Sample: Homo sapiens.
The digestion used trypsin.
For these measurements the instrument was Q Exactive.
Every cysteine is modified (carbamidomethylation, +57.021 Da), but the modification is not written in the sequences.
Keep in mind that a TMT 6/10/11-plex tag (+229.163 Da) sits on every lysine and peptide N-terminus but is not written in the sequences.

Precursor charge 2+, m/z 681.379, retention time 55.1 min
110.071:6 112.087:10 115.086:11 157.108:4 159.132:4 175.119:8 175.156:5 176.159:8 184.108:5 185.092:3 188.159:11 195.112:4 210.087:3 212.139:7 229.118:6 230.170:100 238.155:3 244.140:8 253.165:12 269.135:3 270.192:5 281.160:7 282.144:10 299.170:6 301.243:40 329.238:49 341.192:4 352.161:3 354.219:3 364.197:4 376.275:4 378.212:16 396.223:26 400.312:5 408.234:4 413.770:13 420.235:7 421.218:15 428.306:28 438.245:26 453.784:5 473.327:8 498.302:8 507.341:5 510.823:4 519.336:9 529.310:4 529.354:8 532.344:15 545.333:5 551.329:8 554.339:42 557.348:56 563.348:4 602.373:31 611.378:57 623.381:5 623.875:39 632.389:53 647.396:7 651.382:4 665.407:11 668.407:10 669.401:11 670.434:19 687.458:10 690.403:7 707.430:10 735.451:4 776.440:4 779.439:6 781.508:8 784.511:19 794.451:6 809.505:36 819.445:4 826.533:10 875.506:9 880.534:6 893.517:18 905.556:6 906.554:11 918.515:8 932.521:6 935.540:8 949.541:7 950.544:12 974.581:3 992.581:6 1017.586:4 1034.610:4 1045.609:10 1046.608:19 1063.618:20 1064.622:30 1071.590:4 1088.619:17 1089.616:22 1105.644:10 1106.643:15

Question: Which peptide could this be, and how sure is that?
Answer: {"VVELRPPS(+79.97)R": "very high, 99%"}

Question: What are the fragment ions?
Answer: 112.09 [immonium R-NH3] | 157.11 [y1-H2O] | 175.12 [y1] | 230.17 [whole tag] | 244.14 [y2-H3PO4] | 301.24 [a1] | 329.24 [b1] | 341.19 [y3-H3PO4] | 354.22 [y6-H3PO4^2] | 400.31 [a2] | 413.77 [b5^2] | 428.31 [b2] | 438.25 [y4-H3PO4] | 453.78 [b6-NH3^2] | 498.30 [int(VELR)] | 510.82 [b7^2] | 529.35 [a3] | 545.33 [b8-H3PO4^2] | 557.35 [b3] | 632.39 [precursor-H3PO4^2] | 670.43 [b4] | 707.43 [y6-H3PO4] | 809.51 [b5-NH3] | 826.53 [b5] | 906.55 [b6-NH3] | 935.54 [y8-H3PO4]